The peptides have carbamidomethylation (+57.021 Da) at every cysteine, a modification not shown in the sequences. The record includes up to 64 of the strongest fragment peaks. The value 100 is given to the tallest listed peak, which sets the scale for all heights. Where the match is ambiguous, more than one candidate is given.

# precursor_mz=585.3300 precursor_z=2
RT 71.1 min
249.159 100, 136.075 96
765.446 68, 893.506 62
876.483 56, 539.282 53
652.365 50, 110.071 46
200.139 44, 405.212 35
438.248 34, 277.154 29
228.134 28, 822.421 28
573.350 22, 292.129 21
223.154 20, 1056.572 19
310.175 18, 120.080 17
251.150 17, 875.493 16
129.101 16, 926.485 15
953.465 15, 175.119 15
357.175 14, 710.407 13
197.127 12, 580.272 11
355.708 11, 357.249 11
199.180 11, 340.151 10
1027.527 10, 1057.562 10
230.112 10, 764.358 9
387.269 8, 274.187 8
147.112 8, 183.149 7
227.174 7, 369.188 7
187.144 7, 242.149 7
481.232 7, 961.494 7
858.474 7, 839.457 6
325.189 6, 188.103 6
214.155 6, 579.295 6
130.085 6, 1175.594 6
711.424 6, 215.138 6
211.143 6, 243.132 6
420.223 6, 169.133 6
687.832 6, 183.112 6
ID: LYQLLTQYK (confidence 99%)
Modifications: none
Molecular formula: C56H88N12O15
Monoisotopic mass: 1168.6492 Da
Error: -3.2 ppm
Explained intensity: 61%
Bond coverage: 7 of 8
Protein: Regulator of microtubule dynamics protein 1 (RMDN1, Q96DB5)
Protein positions: 102-110
Species: Homo sapiens
Labelled peaks: 129.101: y1-H2O; 130.085: y1-NH3; 136.075: imm(Y); 147.112: y1; 187.144: int. LT-CO; 197.127: int. LT-H2O; 199.180: int. LL-CO; 214.155: int. QL-CO; 215.138: int. LT; 227.174: int. LL; 230.112: int. TQ; 242.149: int. QL; 249.159: a2; 277.154: b2; 292.129: int. YQ; 310.175: y2; 405.212: b3; 420.223: y3-H2O; 438.248: y7-H2O^2; 539.282: y4; 652.365: y5; 765.446: y6; 875.493: y7-H2O; 876.483: y7-NH3; 893.506: y7; 1056.572: y8
Apparently also in the isolation window: HLEEAFTSEHWLVR, charge 3, m/z 585.29; its peaks: 175.119: y1; 251.150: b2; 274.187: y2; 387.269: y3; 573.350: y4; 580.272: b5; 710.407: y5; 926.485: y7; 1027.527: y8

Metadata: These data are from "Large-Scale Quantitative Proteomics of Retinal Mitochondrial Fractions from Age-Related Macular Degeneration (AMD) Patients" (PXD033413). Sample: Homo sapiens. Experimental condition: material: retinal pigment epithelium, organelle-enriched fraction; clinical group: no AMD (Minnesota Grading System stage 1). Peptides were generated by digestion with trypsin. MS instrument: Orbitrap Fusion Lumos.